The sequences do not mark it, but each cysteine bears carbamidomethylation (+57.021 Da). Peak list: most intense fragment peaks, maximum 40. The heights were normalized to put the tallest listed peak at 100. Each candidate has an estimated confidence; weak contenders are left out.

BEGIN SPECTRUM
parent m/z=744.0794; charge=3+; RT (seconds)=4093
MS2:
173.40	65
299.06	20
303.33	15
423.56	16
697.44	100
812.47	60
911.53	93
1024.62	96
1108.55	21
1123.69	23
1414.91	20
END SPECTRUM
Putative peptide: FAIVASEFNQVIVDPLLAGAR (prob. 90%)
Monoisotopic mass: 2229.2158 Da
Precursor error: +0.3 ppm
Cleavages seen: 5 of 20
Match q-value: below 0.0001
Protein: 6,7-dimethyl-8-ribityllumazine synthase (ribH, A0A0D8FVQ7)
Position in protein: 31-51
Measured neutral mass: 2229.216 Da
Stretches of unproven order: F1-Q10, P15-R21
Explained peaks: y7 = 697.44 | y8 = 812.47 | y9 = 911.53 | y10 = 1024.62 | y11 = 1123.69

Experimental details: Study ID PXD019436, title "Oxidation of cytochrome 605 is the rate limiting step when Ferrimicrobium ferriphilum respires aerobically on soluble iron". Sample organism: Ferrimicrobium acidiphilum DSM 19497. The sample: strain: DSM 19497; material: cells. Cleaved with trypsin. Instrument: Orbitrap Fusion (fragmentation by HCD).